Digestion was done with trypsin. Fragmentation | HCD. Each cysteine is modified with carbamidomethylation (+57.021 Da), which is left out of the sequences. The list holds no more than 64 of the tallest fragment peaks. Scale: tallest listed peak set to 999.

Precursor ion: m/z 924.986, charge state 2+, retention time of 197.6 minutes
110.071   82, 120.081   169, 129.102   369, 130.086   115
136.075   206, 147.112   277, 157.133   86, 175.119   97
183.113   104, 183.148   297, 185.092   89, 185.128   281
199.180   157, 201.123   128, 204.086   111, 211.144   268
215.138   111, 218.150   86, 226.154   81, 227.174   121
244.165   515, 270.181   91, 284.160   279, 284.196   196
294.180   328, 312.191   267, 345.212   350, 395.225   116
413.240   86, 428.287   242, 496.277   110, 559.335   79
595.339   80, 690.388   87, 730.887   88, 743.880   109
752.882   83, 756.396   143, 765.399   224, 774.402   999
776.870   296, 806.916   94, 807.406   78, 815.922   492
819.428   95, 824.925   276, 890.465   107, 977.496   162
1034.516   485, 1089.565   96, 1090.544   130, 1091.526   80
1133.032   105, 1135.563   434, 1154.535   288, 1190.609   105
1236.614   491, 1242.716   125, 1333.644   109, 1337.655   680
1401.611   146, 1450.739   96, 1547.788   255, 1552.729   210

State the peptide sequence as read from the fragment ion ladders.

The precursor ion at m/z 924.986 carries charge 2+, so its neutral mass is 1847.957 Da.

y ladder from the C-terminus, baseline water + proton = 19.018:
y1 147.112: +128.094 = K
y2 244.165: +97.053 = P
y3 345.212: +101.047 = T
y(n) 690.388: +345.176 = an unassigned stretch
y(n) 819.428: +129.040 = E
y(n) 890.465: +71.037 = A
y(n) 977.496: +87.031 = S
y(n) 1034.516: +57.020 = G
y(n) 1135.563: +101.047 = T
y(n) 1236.614: +101.051 = T
y(n) 1337.655: +101.041 = T
y(n) 1450.739: +113.084 = L/I
y(n) 1547.788: +97.049 = P
From: last y ion; to: whole peptide (MH+); difference: 301.18 = an unassigned stretch

Together the steps give <gap 301.18>PLTTTGSAE<gap 345.176>TPK, with each open stretch written as its mass. Read L as L or I.

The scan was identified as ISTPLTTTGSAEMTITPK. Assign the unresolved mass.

Gap 301.18 -> IST (301.164)
Gap 345.176 -> MTI (345.172)
Peptide mass: 1847.955 Da (calculated).

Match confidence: 0.99
Ions assigned:
mz,ion
147.112,y1
244.165,y2
345.212,y3
690.388,y6
819.428,y7
890.465,y8
977.496,y9
1034.516,y10
1135.563,y11
1236.614,y12
1337.655,y13
1450.739,y14
1547.788,y15
774.402,y15++
824.925,y16++
201.123,b2
129.102,y1-H2O
130.086,y1-NH3
226.154,y2-H2O
765.399,y15-H2O++
815.922,y16-H2O++
183.113,b2-H2O
284.160,b3-H2O
595.339,b6-H2O
183.148,int. PL-CO
211.144,int. PL
215.138,int. LT
294.180,int. TPL-H2O
312.191,int. TPL
413.240,int. TPLT